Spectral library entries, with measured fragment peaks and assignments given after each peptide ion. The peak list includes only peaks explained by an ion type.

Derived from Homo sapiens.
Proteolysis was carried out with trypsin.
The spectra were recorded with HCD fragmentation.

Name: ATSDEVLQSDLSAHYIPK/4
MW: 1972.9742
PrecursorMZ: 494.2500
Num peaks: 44
110.072 8 imm H
129.103 19 y1-H2O
130.087 7 y1-NH3
145.098 17 a2
147.113 17 y1
173.093 13 b2
175.072 9 SD-CO internal
201.124 12 LS internal
203.067 25 SD internal
226.156 20 y2-H2O
229.120 9 EV internal
242.151 11 LQ internal
244.167 100 y2
245.078 14 DE internal
286.104 6 TSD-H2O internal
301.131 6 HY internal
304.115 6 TSD internal
314.098 9 SDE-H2O internal
332.110 25 SDE internal
344.146 9 DEV internal
357.251 10 y3
372.168 7 AHY internal
375.153 10 b4
408.227 11 y7²⁺
414.217 15 HYI internal
431.177 10 SDEV internal
459.203 11 SAHY internal
464.768 16 y8²⁺
485.253 6 AHYI internal
486.182 13 b5-H2O
504.194 20 b5
520.319 7 y4
522.282 7 y9²⁺
565.798 27 y10²⁺
585.254 23 b6-H2O
603.264 19 b6
620.822 18 y11-H2O²⁺
621.317 36 y11-NH3²⁺
657.374 10 y5
686.373 7 y12²⁺
728.415 9 y6
815.444 23 y7
928.536 7 y8
1130.585 12 y10
Assignment confidence: 90%

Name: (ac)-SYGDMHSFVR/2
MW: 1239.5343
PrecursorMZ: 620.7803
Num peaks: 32
110.072 22 imm H
120.082 4 imm F
136.077 100 imm Y
158.094 5 y1-NH3
175.121 42 y1
221.095 3 YG internal
235.109 5 SF internal
269.108 3 MH internal
274.187 3 y2
275.105 26 b2-H2O
293.115 11 b2
314.174 5 y5-H2O²⁺
323.180 21 y5²⁺
336.122 41 YGD internal
350.136 4 b3
379.696 4 y6-H2O²⁺
388.700 27 y6²⁺
421.258 15 y3
446.212 6 y7²⁺
447.153 5 b4-H2O
465.164 16 b4
474.728 31 y8²⁺
508.292 91 y4
547.251 6 y9-H2O²⁺
556.256 55 y9²⁺
611.777 25 p-H2O²⁺
645.353 79 y5
733.274 5 b6
776.392 43 y6
891.423 35 y7
948.443 74 y8
1111.512 6 y9
Assignment confidence: 99%